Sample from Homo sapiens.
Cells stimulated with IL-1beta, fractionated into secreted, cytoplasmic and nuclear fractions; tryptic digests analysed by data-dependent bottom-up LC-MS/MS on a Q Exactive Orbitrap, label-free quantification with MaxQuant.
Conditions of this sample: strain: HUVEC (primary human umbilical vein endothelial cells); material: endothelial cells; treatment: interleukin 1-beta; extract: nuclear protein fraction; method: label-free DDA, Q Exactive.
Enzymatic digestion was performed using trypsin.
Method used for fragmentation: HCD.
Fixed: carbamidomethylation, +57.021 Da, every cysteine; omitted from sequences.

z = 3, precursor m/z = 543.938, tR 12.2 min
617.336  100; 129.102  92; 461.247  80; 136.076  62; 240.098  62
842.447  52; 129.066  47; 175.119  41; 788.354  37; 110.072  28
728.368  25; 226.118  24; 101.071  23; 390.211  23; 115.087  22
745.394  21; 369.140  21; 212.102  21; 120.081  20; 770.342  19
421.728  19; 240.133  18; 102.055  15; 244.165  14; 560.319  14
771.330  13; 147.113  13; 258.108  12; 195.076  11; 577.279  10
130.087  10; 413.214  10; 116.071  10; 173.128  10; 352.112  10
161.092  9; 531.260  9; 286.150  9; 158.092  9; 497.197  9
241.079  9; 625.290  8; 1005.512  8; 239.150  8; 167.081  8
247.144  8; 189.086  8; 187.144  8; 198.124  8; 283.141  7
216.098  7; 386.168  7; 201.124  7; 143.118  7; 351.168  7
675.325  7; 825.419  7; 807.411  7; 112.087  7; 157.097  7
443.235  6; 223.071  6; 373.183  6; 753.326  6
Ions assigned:
ion	m/z
y1	175.119
y3	390.211
y4	461.247
y5	560.319
y6	617.336
y7	745.394
y8	842.447
y8++	421.728
y9	1005.512
b2	240.098
b3	369.140
b4	497.197
b5	625.290
b6	788.354
y1-NH3	158.092
y2-NH3	286.150
y3-NH3	373.183
y4-H2O	443.235
y7-NH3	728.368
y8-NH3	825.419
y8-NH3++	413.214
b2-NH3	223.071
b3-NH3	352.112
b6-H2O	770.342
b6-NH3	771.330
b6-NH3++	386.168
a2	212.102
int(GV-CO)	129.102
int(GV)	157.097
int(PQ-CO)	198.124
int(SQ)	216.098
int(PQ)	226.118
int(QE)	258.108
int(PQG)	283.141
imm(Q)	101.071
imm(E)	102.055
imm(R-NH3)	112.087
imm(Y)	136.076
Candidate: [Gln->pyro-Glu]-QQEQKYPQGVASQR - 99%
Matched intensity: 74%
Backbone bonds with an ion: 11 of 13
Species: Homo sapiens
Order taken from the database: Q1-Q2, S12-Q13